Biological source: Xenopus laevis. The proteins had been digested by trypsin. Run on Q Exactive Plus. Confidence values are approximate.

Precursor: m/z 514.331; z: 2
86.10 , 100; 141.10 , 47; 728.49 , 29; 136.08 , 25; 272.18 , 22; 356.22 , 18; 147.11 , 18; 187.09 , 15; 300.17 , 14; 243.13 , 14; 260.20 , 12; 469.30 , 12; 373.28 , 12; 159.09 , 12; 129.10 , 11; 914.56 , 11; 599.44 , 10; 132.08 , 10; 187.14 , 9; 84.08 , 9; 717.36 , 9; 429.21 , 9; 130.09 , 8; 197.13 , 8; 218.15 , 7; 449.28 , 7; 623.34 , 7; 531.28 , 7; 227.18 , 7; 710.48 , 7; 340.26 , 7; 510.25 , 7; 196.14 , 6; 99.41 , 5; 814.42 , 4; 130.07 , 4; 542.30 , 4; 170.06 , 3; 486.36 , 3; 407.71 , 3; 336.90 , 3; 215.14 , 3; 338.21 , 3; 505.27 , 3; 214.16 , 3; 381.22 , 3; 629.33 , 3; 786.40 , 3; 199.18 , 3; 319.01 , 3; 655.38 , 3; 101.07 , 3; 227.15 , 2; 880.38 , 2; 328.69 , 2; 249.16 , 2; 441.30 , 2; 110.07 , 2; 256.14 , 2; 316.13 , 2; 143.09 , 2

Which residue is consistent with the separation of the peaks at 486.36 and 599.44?
The spacing of 113.08 matches leucine or isoleucine (L/I), whose residue mass is 113.08.

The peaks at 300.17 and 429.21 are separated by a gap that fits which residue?
The gap amounts to 129.04; the matching residue is glutamate (E) at residue mass 129.04.

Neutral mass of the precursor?
1026.647 Da, obtained as 2 × (m/z − 1.00728).

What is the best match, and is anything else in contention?
LWELLLLK (confidence 99%)

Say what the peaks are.
ion	m/z
y1	147.11
y2	260.20
y3	373.28
y4	486.36
y5	599.44
y6	728.49
y7	914.56
b2	300.17
b3	429.21
b4	542.30
b5	655.38
y1-H2O	129.10
y1-NH3	130.09
y6-H2O	710.48
y7-NH3(2+)	449.28
a2	272.18
int. LL-CO	199.18
int. EL-CO	215.14
int. LL	227.18
int. EL	243.13
int. WE	316.13
int. ELL-H2O	338.21
int. LLL	340.26
int. ELL	356.22
int. ELLL	469.30
immonium K-NH3	84.08
immonium L/I	86.10
immonium W	159.09

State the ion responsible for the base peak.
m/z 86.10: immonium L/I, the immonium ion of leucine or isoleucine.

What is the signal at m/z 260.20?
Identity of m/z 260.20: y2 - the last 2 residues (LK), charge 1+.

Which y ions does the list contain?
y1, y2, y3, y4, y5, y6 and y7.